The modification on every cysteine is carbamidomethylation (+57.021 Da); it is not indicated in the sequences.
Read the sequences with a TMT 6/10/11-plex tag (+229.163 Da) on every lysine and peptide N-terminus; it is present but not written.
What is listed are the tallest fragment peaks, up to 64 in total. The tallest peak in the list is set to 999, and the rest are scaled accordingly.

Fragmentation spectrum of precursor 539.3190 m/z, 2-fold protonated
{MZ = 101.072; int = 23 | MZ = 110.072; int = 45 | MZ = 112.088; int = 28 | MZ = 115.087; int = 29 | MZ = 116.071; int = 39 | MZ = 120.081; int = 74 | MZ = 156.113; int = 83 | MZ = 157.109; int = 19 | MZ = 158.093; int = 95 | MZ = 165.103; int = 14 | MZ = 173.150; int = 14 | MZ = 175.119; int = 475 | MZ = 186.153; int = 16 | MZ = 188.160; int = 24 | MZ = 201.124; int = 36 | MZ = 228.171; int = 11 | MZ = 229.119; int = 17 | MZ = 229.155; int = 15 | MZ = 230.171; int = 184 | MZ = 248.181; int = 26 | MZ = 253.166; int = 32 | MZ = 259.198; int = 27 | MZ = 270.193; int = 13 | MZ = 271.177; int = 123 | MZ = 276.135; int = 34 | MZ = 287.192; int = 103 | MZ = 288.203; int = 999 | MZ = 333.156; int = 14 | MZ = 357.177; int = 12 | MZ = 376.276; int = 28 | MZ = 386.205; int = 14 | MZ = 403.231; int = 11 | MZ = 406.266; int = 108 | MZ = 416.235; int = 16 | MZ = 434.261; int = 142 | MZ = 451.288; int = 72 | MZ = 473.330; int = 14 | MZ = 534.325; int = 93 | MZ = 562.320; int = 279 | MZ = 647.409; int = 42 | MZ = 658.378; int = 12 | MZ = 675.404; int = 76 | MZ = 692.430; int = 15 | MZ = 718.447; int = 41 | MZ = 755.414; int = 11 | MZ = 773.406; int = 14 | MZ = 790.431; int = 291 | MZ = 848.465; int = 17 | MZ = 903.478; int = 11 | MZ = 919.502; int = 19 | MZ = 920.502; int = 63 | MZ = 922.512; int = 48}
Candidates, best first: {"GFQLDIR": "firm"}
Mods: only the fixed ones | Precursor mass error: +4.9 ppm | Intensity explained: 82% | Bonds covered: 6 of 6 | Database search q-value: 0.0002 | Protein: Fibrillin-1 (Fbn1, Q61554) | Residues: 481-487 | Precursor neutral mass: 1076.623 Da | Order not shown by the fragments: none
Peak labels:
{MZ = 101.072; int = 23; ann = immonium Q | MZ = 110.072; int = 45; ann = unknown | MZ = 112.088; int = 28; ann = immonium R-NH3 | MZ = 115.087; int = 29; ann = unknown | MZ = 116.071; int = 39; ann = unknown | MZ = 120.081; int = 74; ann = immonium F | MZ = 156.113; int = 83; ann = unknown | MZ = 157.109; int = 19; ann = y1-H2O | MZ = 158.093; int = 95; ann = y1-NH3 | MZ = 165.103; int = 14; ann = unknown | MZ = 173.150; int = 14; ann = unknown | MZ = 175.119; int = 475; ann = y1 | MZ = 186.153; int = 16; ann = unknown | MZ = 188.160; int = 24; ann = unknown | MZ = 201.124; int = 36; ann = internal LD-CO | MZ = 228.171; int = 11; ann = unknown | MZ = 229.119; int = 17; ann = internal LD | MZ = 229.155; int = 15; ann = unknown | MZ = 230.171; int = 184; ann = cleaved tag | MZ = 248.181; int = 26; ann = unknown | MZ = 253.166; int = 32; ann = unknown | MZ = 259.198; int = 27; ann = a1 | MZ = 270.193; int = 13; ann = y2-H2O | MZ = 271.177; int = 123; ann = y2-NH3 | MZ = 276.135; int = 34; ann = internal FQ | MZ = 287.192; int = 103; ann = b1 | MZ = 288.203; int = 999; ann = y2 | MZ = 333.156; int = 14; ann = unknown | MZ = 357.177; int = 12; ann = internal QLD | MZ = 376.276; int = 28; ann = unknown | MZ = 386.205; int = 14; ann = y3-NH3 | MZ = 403.231; int = 11; ann = y3 | MZ = 406.266; int = 108; ann = a2 | MZ = 416.235; int = 16; ann = unknown | MZ = 434.261; int = 142; ann = b2 | MZ = 451.288; int = 72; ann = unknown | MZ = 473.330; int = 14; ann = unknown | MZ = 534.325; int = 93; ann = a3 | MZ = 562.320; int = 279; ann = b3 | MZ = 647.409; int = 42; ann = a4 | MZ = 658.378; int = 12; ann = b4-NH3 | MZ = 675.404; int = 76; ann = b4 | MZ = 692.430; int = 15; ann = unknown | MZ = 718.447; int = 41; ann = unknown | MZ = 755.414; int = 11; ann = unknown | MZ = 773.406; int = 14; ann = b5-NH3 | MZ = 790.431; int = 291; ann = b5 | MZ = 848.465; int = 17; ann = unknown | MZ = 903.478; int = 11; ann = unknown | MZ = 919.502; int = 19; ann = unknown | MZ = 920.502; int = 63; ann = unknown | MZ = 922.512; int = 48; ann = unknown}

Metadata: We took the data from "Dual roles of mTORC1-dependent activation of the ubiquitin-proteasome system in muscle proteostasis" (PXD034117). The specimen is from Mus musculus. Experimental condition: material: skeletal muscle. Protein digestion was performed with trypsin. Spectrometer: Q Exactive HF.